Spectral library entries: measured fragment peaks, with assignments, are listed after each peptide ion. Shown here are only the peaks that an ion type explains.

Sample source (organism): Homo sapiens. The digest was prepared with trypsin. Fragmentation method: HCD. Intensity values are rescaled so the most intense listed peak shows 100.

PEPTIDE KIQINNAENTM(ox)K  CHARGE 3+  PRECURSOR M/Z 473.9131
102.055	19	Imm-E
129.102	44	y1-H2O
230.152	16	y2-CH4SO
242.150	22	int(IQ)
244.092	12	int(EN)
294.150	43	y2
342.177	10	int(INN)
370.244	71	b3
395.199	36	y3
445.246	33	y4-CH4SO
455.337	17	a4
483.333	39	b4
509.237	65	y4
580.353	32	b5-NH3
597.369	42	b5
620.275	18	y5-H2O
638.281	100	y5
709.332	33	y6
711.417	66	b6
782.467	19	b7
Assignment confidence: confident, 99%

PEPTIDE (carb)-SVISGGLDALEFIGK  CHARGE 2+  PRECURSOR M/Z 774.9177
120.081	7	Imm-F
129.102	7	y1-H2O
130.086	5	y1-NH3
147.113	8	y1
186.124	4	y2-H2O
187.108	8	y2-NH3
201.123	10	int(IS)
202.119	4	a2
204.134	32	y2
212.103	100	b2-H2O
228.134	5	int(GGL)
230.113	33	b2
277.118	5	int(EF)
300.156	7	int(LDA)
300.192	7	y3-NH3
314.171	5	int(ALE)
315.166	5	int(ISGG)
315.202	10	a3
317.218	13	y3
343.161	5	int(GGLD)
343.198	23	b3
390.203	5	int(LEF)
429.197	7	int(DALE)
430.230	6	b4
461.240	6	int(ALEF)
464.287	28	y4
544.273	6	b6
575.320	6	y5-H2O
593.330	17	y5
706.414	11	y6
777.450	11	y7
843.418	4	b9
892.478	13	y8
956.503	4	b10
1005.563	5	y9
1062.585	5	y10
1119.603	17	y11
1206.636	29	y12
1232.621	6	b12
1319.726	5	y13
1345.704	4	b13
Assignment confidence: confident, 99%

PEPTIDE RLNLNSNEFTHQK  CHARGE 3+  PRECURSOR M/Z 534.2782
120.081	43	Imm-F
129.103	26	y1-H2O
130.086	9	y1-NH3
147.113	19	y1
202.083	8	int(NS)
239.115	15	int(TH)
257.162	7	y2-H2O
258.144	34	y2-NH3
266.125	15	int(HQ)
270.191	7	b2
275.172	21	y2
306.184	7	b5²⁺
349.703	13	b6²⁺
384.236	100	b3
386.190	18	y6-H2O²⁺
412.230	36	y3
469.325	49	a4
471.243	6	b8²⁺
496.251	16	y4-NH3
497.320	98	b4
513.278	52	y4
528.604	13	precursor-NH3³⁺
611.362	93	b5
660.346	71	y5
670.405	8	a6
680.387	14	b6-H2O
698.396	53	b6
771.383	22	y6-H2O
789.389	54	y6
795.413	7	b7-NH3
812.437	36	b7
903.438	20	y7
913.489	6	a8
941.474	33	b8
973.440	13	y8-NH3
990.467	15	y8
Assignment confidence: confident, 99%

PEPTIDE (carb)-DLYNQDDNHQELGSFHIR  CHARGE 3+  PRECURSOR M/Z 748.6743
131.045	8	a1
136.076	100	Imm-Y
159.040	8	b1
175.119	29	y1
243.109	10	int(NQ)
244.129	8	a2
249.160	13	int(LY-CO)
252.109	7	int(NH)
272.124	47	b2
277.155	5	int(LY)
278.113	11	int(YN)
288.203	13	y2
425.262	14	y3
435.189	5	b3
572.329	12	y4
612.318	16	y10²⁺
659.361	12	y5
660.828	7	y11-NH3²⁺
669.339	17	y11²⁺
716.384	56	y6
718.345	6	y12-NH3²⁺
726.853	13	y12²⁺
775.852	10	y13-NH3²⁺
784.365	15	y13²⁺
829.468	41	y7
839.390	12	y14-H2O²⁺
839.885	27	y14-NH3²⁺
848.396	12	y14²⁺
896.414	6	y15-H2O²⁺
896.904	27	y15-NH3²⁺
905.415	39	y15²⁺
958.510	49	y8
978.436	17	y16-NH3²⁺
986.949	21	y16²⁺
1068.557	6	y9-H2O
1069.542	9	y9-NH3
1086.570	50	y9
1223.623	12	y10
1337.664	8	y11
1452.696	7	y12
1567.733	5	y13
Assignment confidence: confident, 99%

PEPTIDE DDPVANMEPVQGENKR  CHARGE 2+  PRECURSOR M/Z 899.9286
169.134	17	int(PV-CO)
175.120	19	y1
197.129	12	int(PV)
268.167	13	int(PVA)
328.115	60	b3
427.181	33	b4
498.221	15	b5
603.322	14	y5
784.897	70	y14²⁺
891.403	15	precursor-NH3²⁺
927.505	100	y8
1056.538	44	y9
1187.568	39	y10
1301.621	32	y11
1372.650	36	y12
Assignment confidence: confident, 99%